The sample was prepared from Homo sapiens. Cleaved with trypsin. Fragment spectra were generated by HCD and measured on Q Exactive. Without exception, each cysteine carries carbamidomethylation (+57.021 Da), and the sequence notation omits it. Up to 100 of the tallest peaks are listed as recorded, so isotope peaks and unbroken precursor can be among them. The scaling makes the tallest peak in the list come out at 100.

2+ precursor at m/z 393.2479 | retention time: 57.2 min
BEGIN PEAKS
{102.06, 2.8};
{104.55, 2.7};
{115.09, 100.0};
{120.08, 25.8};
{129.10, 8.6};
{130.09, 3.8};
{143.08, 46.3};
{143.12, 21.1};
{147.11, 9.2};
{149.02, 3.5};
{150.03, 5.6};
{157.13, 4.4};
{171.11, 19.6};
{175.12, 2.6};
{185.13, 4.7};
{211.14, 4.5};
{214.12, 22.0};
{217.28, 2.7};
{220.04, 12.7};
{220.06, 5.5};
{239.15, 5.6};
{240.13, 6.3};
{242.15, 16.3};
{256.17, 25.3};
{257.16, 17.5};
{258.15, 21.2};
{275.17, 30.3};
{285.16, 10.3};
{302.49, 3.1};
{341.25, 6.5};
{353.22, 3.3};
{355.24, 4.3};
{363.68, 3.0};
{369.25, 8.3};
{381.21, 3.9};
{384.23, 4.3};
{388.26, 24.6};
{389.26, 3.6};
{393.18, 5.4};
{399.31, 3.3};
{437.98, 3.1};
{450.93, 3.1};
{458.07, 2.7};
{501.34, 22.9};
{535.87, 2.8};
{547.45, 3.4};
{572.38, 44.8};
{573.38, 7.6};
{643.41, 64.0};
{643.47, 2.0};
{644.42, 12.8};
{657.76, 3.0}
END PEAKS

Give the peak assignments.
a1 115.09
y6 643.41
b1 143.08
y5 572.38
y2 275.17
AAL internal 256.17
y3 388.26
y4 501.34
b2 214.12
y2-NH3 258.15
a3 257.16
IQ internal 242.15
y6 13C 644.42
b3 285.16
y1 147.11
y1-H2O 129.10
AALI internal 369.25
y5 13C 573.38
AL internal 185.13
AL-CO internal 157.13
LIQ internal 355.24
y1-NH3 130.09
y3 13C 389.26

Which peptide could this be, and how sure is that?
1) [Carbamyl]-VAALIQK [85%]

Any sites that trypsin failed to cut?
It has none.

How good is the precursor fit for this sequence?
We calculate m/z 393.2476, so the error is +0.7 ppm.

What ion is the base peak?
The signal at m/z 115.09 corresponds to a1, namely the first residue (V), charge 1+, minus CO.

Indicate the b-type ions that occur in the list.
b1, b2 and b3.